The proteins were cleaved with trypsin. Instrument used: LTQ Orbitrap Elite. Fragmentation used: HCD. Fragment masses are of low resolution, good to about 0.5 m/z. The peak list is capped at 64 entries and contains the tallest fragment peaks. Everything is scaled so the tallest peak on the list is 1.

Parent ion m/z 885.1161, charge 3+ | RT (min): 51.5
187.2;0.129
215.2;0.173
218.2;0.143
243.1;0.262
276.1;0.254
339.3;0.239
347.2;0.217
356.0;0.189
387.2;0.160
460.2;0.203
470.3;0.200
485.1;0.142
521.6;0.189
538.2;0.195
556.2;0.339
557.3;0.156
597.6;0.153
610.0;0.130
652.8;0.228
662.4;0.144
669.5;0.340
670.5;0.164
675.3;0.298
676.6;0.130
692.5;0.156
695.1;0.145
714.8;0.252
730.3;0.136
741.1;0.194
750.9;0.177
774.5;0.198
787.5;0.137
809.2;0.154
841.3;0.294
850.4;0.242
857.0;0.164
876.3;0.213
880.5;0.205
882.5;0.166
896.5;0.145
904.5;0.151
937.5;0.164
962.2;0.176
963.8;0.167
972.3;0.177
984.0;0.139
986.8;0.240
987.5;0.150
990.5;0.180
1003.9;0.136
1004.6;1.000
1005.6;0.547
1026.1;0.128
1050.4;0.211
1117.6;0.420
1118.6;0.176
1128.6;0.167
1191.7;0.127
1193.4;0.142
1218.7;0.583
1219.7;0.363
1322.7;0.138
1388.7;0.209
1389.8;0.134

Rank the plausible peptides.
EINQAIGTYFQGLTLDDVSQLEAK
Confidence: almost certain

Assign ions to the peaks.
215.2: a2+
218.2: y2+
243.1: b2+
347.2: y3+
460.2: y4+
485.1: b4+
538.2: b5-H2O+
556.2: b5+
557.3: b5+ M+1
610.0: y11++
652.8: b12-H2O++
669.5: b6+
670.5: b6+ M+1
675.3: y6+
695.1: y13++
774.5: y7+
987.5: y9-NH3+
990.5: b9+
1004.6: y9+
1005.6: y9+ M+1
1117.6: y10+
1118.6: y10+ M+1
1218.7: y11+ or b22++
1322.7: b12+
1388.7: y13+
1389.8: y13+ M+1

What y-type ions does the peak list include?
y2, y3, y4, y6, y7, y9, y10, y11 and y13.

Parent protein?
Flagellar protein FliL (Ccel_2040, B8I3P3, Ruminiclostridium cellulolyticum), residues 109 to 132.

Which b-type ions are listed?
b2, b4, b5, b6, b9 and b12.